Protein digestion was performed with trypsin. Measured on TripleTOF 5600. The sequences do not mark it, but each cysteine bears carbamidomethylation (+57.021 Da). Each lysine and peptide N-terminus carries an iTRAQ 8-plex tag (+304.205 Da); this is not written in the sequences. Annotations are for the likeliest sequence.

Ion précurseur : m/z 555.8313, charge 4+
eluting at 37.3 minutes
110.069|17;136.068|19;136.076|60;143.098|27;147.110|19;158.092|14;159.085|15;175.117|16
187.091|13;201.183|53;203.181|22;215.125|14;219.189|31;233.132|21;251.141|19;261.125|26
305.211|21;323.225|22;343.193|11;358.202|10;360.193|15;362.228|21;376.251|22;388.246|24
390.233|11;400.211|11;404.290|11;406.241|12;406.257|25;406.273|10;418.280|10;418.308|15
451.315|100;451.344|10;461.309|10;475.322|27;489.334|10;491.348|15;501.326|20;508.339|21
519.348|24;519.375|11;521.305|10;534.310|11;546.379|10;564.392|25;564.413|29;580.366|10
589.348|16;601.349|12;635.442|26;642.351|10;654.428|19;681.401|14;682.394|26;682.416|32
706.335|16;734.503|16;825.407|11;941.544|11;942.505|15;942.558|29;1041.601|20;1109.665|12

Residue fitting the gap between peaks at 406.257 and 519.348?
The gap comes to 113.091. The residue that fits is leucine or isoleucine (L/I), residue mass 113.084.

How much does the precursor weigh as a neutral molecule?
2219.296 Da = 4 × (m/z − 1.00728).

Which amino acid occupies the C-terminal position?
Lysine, written K.

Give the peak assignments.
451.32: y(1), 564.39: y(2), 635.44: y(3), 734.50: y(4), 406.26: b(1), 519.35: b(2), 682.42: b(3), 1041.60: b(6), 501.33: b(2)-H2O, 491.35: a(2), 360.19: internal PYV, 136.08: imm. Y, 305.21: whole tag

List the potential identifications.
TLYPYVTGTSVVALK, 99%